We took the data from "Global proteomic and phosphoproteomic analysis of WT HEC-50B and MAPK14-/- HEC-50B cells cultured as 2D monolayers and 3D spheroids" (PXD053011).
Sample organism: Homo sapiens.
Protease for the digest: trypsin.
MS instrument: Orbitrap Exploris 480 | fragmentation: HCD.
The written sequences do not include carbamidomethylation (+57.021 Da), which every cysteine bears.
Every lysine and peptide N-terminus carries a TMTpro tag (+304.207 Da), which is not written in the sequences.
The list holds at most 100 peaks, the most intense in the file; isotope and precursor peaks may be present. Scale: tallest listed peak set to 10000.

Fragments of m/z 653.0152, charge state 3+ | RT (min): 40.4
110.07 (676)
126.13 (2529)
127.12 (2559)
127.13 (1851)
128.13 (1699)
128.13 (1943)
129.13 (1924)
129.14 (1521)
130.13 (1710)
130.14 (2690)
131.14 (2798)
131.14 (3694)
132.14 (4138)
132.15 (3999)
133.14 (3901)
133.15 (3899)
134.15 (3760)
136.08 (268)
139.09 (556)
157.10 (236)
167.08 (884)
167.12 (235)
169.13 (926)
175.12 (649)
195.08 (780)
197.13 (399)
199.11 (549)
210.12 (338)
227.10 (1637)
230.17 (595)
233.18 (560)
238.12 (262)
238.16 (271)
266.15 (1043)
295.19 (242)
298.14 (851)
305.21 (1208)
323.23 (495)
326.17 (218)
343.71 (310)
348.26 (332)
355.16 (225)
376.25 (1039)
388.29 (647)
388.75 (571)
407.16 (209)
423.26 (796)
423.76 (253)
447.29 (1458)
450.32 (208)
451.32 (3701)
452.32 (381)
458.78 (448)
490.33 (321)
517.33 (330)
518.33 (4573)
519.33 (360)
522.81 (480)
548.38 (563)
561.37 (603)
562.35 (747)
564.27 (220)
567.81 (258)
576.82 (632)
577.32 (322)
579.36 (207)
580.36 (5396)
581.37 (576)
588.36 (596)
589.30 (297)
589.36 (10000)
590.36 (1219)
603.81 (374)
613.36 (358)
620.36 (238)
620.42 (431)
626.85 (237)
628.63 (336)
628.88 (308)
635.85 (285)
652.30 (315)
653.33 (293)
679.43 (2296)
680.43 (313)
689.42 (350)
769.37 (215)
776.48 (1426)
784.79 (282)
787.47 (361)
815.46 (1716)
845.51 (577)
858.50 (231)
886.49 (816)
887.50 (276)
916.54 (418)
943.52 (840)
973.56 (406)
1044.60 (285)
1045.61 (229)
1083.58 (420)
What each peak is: y1+ +K (451.32), y2+ +E (580.36), y3+ +V (679.43), y4+ +P (776.48), y4++ (388.75), b1+ +A (376.25), b2+ +A (447.29), b3+ +A (518.33), b4+ +A (589.36), b6+ +PE (815.46), b7+ +A (886.49), b8+ +G (943.52), y2-H2O+ (562.35), y5-H3PO4+ (845.51), y5-H3PO4++ (423.26), y6-H3PO4+ (916.54), y6-H3PO4++ (458.78), y7-H3PO4+ (973.56), y8-H3PO4+ (1044.60), y8-H3PO4++ (522.81), y10-H3PO4++ (635.85), b10-H3PO4+ (1083.58), a1+ (348.26), a3+ (490.33), a4+ (561.37), a6+ (787.47), a7+ (858.50), p-H3PO4+++ (620.36), PV-CO internal (169.13), PV internal (197.13), PE-CO internal (199.11), PE internal (227.10), APE internal (298.14), PVE internal (326.17), PEAG internal (355.16), cleaved tag (305.21), reporter ion (126.13), reporter ion (127.12), reporter ion (127.13), reporter ion (128.13), reporter ion (128.13), reporter ion (129.13), reporter ion (129.14), reporter ion (130.13), reporter ion (130.14), reporter ion (131.14), reporter ion (131.14), reporter ion (132.14), reporter ion (132.15), reporter ion (133.14), reporter ion (133.15), reporter ion (134.15), y5-H3PO4++ M+1 (423.76), y1+ M+1 (452.32), b3+ M+1 (519.33), y2+ M+1 (581.37), b4+ M+1 (590.36), y3+ M+1 (680.43), b7+ M+1 (887.50), y8-H3PO4+ M+1 (1045.61)
Possible peptides: {"AAAAPEAGAS(+79.97)PVEK": "firm"}
Elemental formula: C70[13C]14H140N17[15N]4O29P; Theoretical neutral mass: 1956.0215 Da; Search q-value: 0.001; Protein: Myristoylated alanine-rich C-kinase substrate (MARCKS, P29966); Protein's organism: Homo sapiens; Observed mass: 1956.024 Da; Specificity: one end was not made by the enzyme; Stretches of unproven order: P5-E6, A9-S10